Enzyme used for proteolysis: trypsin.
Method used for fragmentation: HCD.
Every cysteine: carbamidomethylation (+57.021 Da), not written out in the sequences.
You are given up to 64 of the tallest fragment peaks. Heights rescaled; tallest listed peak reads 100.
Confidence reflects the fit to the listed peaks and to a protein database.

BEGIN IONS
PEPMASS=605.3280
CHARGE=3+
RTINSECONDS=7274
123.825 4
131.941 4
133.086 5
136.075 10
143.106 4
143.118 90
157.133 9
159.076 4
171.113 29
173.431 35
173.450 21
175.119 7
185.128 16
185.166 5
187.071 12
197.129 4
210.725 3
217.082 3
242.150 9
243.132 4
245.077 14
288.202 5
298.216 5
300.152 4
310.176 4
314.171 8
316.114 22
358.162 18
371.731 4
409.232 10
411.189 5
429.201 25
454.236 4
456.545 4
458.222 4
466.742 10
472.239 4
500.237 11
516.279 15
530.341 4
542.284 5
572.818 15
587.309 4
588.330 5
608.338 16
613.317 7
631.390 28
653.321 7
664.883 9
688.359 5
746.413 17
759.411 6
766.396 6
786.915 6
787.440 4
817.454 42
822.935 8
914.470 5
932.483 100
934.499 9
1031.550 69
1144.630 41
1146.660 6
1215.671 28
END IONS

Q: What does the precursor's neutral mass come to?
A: From (m/z − 1.00728) × 3 we get 1812.962 Da.

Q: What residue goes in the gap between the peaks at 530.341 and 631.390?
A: The observed gap, 101.049, agrees with the residue mass of threonine (T), 101.048.

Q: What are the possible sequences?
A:
1. GLADELALVDADTNKLR	99%

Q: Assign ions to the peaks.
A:
y1 175.119
y2 288.202
y4 530.341
y5 631.390
y6 746.413
y7 817.454
y7²⁺ 409.232
y8 932.483
y8²⁺ 466.742
y9 1031.550
y9²⁺ 516.279
y10 1144.630
y10²⁺ 572.818
y11 1215.671
y11²⁺ 608.338
y12²⁺ 664.883
y14²⁺ 786.915
b2 171.113
b3 242.150
y8-H2O 914.470
a2 143.118
LA-CO internal 157.133
AD-CO internal 159.076
LA internal 185.128
AD internal 187.071
DT internal 217.082
EL internal 243.132
DE internal 245.077
ELA internal 314.171
ADE internal 316.114
DEL internal 358.162
LADE internal 429.201

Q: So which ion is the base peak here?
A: That's y8 at m/z 932.483, in other words the last 8 residues (DADTNKLR), charge 1+.